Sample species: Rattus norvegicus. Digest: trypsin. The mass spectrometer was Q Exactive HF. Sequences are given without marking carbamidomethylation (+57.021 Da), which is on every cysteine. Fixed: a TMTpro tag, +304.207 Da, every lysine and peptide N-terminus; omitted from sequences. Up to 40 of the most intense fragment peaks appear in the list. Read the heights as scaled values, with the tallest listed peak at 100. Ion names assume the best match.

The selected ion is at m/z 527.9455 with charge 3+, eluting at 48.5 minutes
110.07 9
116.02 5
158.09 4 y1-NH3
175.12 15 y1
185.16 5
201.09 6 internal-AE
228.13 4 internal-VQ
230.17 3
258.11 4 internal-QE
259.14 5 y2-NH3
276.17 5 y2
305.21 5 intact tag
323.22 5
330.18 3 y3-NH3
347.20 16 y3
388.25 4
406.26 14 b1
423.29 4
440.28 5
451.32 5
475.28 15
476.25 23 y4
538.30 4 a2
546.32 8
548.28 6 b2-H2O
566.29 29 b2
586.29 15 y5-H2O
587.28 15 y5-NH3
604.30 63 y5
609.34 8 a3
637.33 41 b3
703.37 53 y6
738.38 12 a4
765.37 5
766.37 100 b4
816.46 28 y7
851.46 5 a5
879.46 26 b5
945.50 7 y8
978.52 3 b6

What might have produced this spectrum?
TCAELVQEATR
How sure: confident, 99%